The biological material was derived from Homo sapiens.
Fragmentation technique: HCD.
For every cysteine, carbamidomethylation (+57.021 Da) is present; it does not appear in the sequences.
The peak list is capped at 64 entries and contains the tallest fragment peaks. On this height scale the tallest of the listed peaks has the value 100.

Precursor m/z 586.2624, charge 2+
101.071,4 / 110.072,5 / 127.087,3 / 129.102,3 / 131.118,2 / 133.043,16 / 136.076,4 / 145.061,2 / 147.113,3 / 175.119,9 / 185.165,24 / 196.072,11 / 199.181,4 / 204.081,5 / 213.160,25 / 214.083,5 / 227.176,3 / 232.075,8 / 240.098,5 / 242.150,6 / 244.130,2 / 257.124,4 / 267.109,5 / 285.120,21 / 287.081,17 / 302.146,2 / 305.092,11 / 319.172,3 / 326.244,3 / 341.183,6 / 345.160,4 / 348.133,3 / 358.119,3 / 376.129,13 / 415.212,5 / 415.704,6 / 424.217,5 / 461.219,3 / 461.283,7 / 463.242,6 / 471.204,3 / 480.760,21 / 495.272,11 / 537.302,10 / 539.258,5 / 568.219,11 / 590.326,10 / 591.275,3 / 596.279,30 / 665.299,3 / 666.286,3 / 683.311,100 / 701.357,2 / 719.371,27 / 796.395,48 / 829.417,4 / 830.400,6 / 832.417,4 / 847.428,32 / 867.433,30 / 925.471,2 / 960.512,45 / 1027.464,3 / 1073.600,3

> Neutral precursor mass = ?
The calculation (m/z − 1.00728) × 2 returns 1170.510 Da.

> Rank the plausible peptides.
- GSCAISGGYGSR, near certain, 99%

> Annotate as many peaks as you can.
133.04 (C(cam) immonium), 136.08 (Y immonium), 145.06 (b2), 175.12 (y1), 204.08 (internal CA-CO), 232.08 (internal CA), 287.08 (b3-H2O), 302.15 (y3-NH3), 305.09 (b3), 319.17 (y3), 345.16 (internal CAI), 348.13 (a4), 358.12 (b4-H2O), 376.13 (b4), 471.20 (b5-H2O), 539.26 (y5), 596.28 (y6), 665.30 (y7-H2O), 666.29 (y7-NH3), 683.31 (y7), 796.40 (y8), 867.43 (y9), 1027.46 (y10)
Looks chimeric with: VLLQEEGTRK, charge 2, m/z 586.84; its peaks: 147.11 (y1), 213.16 (b2), 326.24 (b3), 461.28 (y4), 590.33 (y5), 719.37 (y6), 847.43 (y7), 960.51 (y8), 1073.60 (y9)